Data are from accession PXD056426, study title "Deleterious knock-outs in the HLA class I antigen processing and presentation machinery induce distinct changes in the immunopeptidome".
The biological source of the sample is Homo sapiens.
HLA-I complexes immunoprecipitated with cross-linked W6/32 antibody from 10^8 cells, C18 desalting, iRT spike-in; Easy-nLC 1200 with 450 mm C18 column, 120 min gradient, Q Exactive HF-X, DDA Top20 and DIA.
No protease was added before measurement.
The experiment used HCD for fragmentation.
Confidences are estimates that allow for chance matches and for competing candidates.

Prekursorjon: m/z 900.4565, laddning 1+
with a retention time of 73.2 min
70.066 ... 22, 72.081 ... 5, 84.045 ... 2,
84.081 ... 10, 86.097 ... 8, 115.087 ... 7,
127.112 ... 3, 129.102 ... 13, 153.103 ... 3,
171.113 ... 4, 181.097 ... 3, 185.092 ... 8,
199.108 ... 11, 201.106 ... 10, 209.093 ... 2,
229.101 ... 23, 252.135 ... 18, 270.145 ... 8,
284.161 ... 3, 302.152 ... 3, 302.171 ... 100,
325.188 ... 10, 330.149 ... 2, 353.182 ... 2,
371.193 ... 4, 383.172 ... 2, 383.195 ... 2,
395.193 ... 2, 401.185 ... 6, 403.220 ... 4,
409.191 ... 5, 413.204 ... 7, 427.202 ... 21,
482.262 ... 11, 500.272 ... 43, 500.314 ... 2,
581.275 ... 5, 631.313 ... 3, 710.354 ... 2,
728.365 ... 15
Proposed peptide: ATPMPTPSV, 99%
Modifications: none
Theoretical neutral mass: 899.4423 Da
Share of listed intensity explained: 75%
Backbone bonds with an ion: 5 of 8
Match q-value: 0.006
From protein: Protein strawberry notch homolog 1 (SBNO1, A3KN83)
Residues: 34-42
Species: Homo sapiens
Neutral mass: 899.449 Da
Residues whose order the peaks leave open: A1-T2, P7-V9
Peaks accounted for: 302.171 (y3), 403.220 (y4), 500.272 (y5), 631.313 (y6), 728.365 (y7), 270.145 (b3), 401.185 (b4), 284.161 (y3-H2O), 482.262 (y5-H2O), 710.354 (y7-H2O), 383.172 (b4-H2O), 581.275 (b6-H2O), 171.113 (internal TP-CO), 181.097 (internal TP-H2O), 185.092 (internal PS), 199.108 (internal TP), 201.106 (internal PM-CO), 229.101 (internal PM), 330.149 (internal TPM), 383.195 (internal PTPS), 427.202 (internal TPMP), 70.066 (immonium P), 72.081 (immonium V)